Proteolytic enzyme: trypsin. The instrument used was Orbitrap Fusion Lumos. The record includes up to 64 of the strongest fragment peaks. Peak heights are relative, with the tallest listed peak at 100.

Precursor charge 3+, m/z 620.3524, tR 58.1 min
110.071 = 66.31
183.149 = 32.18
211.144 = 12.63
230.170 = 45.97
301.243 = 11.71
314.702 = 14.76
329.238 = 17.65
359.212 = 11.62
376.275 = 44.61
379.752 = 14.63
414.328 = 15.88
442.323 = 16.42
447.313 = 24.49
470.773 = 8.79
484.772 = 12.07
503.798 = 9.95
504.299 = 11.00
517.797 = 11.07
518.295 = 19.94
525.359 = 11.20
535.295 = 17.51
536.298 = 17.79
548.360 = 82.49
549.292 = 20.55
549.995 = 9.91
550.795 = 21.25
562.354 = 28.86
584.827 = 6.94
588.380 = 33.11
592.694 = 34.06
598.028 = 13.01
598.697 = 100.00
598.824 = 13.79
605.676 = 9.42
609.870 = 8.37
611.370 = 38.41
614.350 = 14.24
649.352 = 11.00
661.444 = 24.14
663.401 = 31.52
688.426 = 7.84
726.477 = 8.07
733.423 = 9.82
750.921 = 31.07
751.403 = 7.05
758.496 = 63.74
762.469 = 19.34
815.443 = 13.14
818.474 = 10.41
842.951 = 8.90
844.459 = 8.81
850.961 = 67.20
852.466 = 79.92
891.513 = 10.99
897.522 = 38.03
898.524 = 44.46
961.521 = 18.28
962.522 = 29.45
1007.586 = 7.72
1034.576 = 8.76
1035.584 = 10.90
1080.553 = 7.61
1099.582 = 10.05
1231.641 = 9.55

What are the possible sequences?
(+229.16)-ELRPNEEVTWK(+229.16) (firm)

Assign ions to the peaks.
376.28	y1 +K(+229.16)
562.35	y2 +W
663.40	y3 +T
762.47	y4 +V
891.51	y5 +E
1231.64	y8 +PNE
750.92	y10 2+ +LR
359.21	b1 +(+229.16)-E
314.70	b3 2+ +LR
484.77	b6 2+ +PNE
549.29	b7 2+ +E
598.82	b8 2+ +V
649.35	b9 2+ +T
611.37	b3-NH3
1080.55	b7-NH3
614.35	p-H2O 3+
230.17	whole tag
Looks chimeric with: (+229.16)-VIM(+15.99)VTGDHPITAK(+229.16), charge 3, m/z 619.36; its peaks: b2 442.32, y2 447.31, y3 548.36, y4 661.44, b4 688.43, y5 758.50, b7 961.52